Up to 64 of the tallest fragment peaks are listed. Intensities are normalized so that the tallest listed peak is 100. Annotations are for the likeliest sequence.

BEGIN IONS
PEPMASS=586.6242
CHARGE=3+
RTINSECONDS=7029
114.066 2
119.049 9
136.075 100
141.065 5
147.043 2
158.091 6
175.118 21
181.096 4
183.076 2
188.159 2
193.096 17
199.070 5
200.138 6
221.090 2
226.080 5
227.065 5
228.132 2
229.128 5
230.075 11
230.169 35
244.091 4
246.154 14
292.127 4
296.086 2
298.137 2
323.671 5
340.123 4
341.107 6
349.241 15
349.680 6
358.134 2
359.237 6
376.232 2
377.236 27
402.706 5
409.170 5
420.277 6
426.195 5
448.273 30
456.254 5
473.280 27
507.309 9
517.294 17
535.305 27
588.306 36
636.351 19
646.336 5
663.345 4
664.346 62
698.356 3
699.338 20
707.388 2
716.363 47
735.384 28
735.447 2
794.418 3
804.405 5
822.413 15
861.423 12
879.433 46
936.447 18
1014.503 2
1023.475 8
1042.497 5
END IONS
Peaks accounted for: y1+ +R (175.118); y2+ +A (246.154); y3+ +I (359.237); y4+ +N (473.280); y5+ +D (588.306); y6+ +Q (716.363); y8+ +GY (936.447); y9+ +S (1023.475); b1+ +[+229.1629]-F (377.236); b2+ +A (448.273); b3+ +S (535.305); b4+ +E (664.346); b5+ +A (735.384); b6+ +S (822.413); b7+ +G (879.433); b8+ +Y (1042.497); y1-NH3+ (158.091); y2-NH3+ (229.128); y4-NH3+ (456.254); y6-H2O+ (698.356); y6-NH3+ (699.338); y6-H2O++ (349.680); b3-H2O+ (517.294); b4-H2O+ (646.336); b6-H2O+ (804.405); b7-H2O+ (861.423); a1+ (349.241); a2+ (420.277); a3+ (507.309); a4+ (636.351); a5+ (707.388); a6+ (794.418); a8+ (1014.503); internal GY-CO (193.096); internal NI-CO (200.138); internal GY (221.090); internal NI (228.132); internal DN (230.075); internal QD (244.091); internal YQ (292.127); internal QDN (358.134); Imm-Y (136.075); intact tag (230.169)
First choice: [+229.1629]-FASEASGYQDNIAR, very strong, 99%
PTMs: a TMT 6/10/11-plex tag on the N-terminus
Chemical formula: C73[13C]4H117N20[15N]O26
Calculated monoisotopic mass: 1756.8583 Da
Mass error: -4.3 ppm
Intensity explained: 90%
Cleavages seen: 13 of 13
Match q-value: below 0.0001
Measured neutral mass: 1756.851 Da

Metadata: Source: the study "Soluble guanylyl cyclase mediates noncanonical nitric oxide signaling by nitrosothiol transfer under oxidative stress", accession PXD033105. Species listed for the study: Mus musculus and Rattus norvegicus. The proteins were cleaved with trypsin. MS used: Q Exactive HF.